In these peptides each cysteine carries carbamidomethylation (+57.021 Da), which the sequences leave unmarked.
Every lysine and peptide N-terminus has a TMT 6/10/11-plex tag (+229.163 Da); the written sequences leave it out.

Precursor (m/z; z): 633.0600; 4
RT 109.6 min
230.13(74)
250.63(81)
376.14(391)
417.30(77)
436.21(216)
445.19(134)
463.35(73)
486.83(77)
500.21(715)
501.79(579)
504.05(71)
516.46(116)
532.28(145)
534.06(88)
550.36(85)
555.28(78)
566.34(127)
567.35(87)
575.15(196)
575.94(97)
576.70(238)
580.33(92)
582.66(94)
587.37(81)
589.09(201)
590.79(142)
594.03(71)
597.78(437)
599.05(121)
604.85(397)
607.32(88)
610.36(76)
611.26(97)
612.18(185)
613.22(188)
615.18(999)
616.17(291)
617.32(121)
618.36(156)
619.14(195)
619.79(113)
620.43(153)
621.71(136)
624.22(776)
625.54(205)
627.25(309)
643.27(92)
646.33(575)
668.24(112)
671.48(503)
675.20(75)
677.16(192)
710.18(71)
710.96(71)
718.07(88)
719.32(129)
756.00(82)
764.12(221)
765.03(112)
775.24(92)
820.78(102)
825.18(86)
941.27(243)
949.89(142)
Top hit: SNIMTLLFQCMQDSMPEVR
Confidence in the match: 90%
Modifications: only the fixed ones
Molecular formula: C104[13C]4H178N27[15N]O33S4
Calculated mass: 2528.2098 Da
Precursor error: +0.4 ppm
Explained intensity: 12%
Source protein: Transportin-2 (Tnpo2, Q99LG2)
Position in protein: 663-681
Neutral mass: 2528.211 Da
Order not shown by the fragments: S1-M4, T5-L6, L7-Q9, M11-Q12, D13-S14, P16-R19
Identified fragments: y7²⁺ 417.30, y4 500.21, y10²⁺ 627.25, b4 675.20, b10²⁺ 719.32, y13²⁺ 820.78, b14²⁺ 949.89

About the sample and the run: The sample comes from Mus musculus. Peptides were generated by digestion with trypsin. The method of fragmentation was CID. Fragment m/z values are accurate only to about 0.5.